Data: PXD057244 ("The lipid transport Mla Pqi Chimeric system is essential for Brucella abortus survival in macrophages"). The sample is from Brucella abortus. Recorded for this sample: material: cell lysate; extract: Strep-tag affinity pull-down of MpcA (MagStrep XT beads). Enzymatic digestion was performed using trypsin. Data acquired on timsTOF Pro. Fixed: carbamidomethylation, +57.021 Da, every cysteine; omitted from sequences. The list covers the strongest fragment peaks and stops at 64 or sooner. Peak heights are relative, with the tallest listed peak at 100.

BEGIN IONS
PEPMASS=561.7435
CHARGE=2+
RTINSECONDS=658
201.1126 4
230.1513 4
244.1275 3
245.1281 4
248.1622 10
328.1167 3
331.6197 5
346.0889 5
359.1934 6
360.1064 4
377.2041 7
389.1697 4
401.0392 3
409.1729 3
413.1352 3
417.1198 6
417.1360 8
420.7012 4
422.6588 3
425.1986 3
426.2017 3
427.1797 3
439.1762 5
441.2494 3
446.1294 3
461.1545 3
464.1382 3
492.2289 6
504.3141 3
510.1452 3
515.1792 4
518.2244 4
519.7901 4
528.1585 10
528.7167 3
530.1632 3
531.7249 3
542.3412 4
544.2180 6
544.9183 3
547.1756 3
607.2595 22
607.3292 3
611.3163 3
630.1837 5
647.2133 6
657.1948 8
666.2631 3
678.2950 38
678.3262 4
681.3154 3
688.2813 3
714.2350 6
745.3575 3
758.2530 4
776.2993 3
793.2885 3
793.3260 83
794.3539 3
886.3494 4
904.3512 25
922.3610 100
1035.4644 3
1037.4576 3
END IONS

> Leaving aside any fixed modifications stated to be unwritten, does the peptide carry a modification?
No.

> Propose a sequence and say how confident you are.
SLEDADDETK (very strong)

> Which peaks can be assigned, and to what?
y8 at 922.3610, y7 at 793.3260, y6 at 678.2950, y8-H2O at 904.3512, y5 at 607.2595, y2 at 248.1622, y3 at 377.2041, y3-H2O at 359.1934, y4 at 492.2289, y9++ at 518.2244, internal-DDE at 360.1064, y2-H2O at 230.1513, internal-DDET at 461.1545, y7-NH3 at 776.2993, y9 at 1035.4644, b4-H2O at 427.1797